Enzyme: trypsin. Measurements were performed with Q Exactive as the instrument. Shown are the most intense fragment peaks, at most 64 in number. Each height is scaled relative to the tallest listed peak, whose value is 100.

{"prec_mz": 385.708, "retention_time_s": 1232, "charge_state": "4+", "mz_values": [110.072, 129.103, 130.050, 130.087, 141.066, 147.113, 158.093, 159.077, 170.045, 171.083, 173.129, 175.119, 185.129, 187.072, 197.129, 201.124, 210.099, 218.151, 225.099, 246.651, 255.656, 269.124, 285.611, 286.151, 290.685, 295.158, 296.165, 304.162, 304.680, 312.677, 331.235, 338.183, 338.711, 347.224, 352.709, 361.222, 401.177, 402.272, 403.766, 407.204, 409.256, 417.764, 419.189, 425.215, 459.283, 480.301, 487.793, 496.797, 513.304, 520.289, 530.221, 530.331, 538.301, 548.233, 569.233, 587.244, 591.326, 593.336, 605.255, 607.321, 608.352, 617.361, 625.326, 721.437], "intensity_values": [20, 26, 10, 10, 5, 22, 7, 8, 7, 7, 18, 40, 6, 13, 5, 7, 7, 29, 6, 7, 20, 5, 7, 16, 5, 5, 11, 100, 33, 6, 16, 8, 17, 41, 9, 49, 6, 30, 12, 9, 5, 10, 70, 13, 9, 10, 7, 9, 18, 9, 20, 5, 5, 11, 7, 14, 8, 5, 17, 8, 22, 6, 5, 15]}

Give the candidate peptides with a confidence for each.
KTIHQILTGEDER - 0.99

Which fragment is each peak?
175.119	y1
304.162	y2
419.189	y3
210.099	y3++
548.233	y4
605.255	y5
608.352	b5
304.680	b5++
721.437	b6
361.222	b6++
417.764	b7++
496.797	b9++
158.093	y1-NH3
286.151	y2-H2O
401.177	y3-H2O
530.221	y4-H2O
587.244	y5-H2O
591.326	b5-NH3
296.165	b5-NH3++
352.709	b6-NH3++
459.283	b8-H2O++
487.793	b9-H2O++
141.066	internal TG-H2O
159.077	internal TG
187.072	internal GE
110.072	H immonium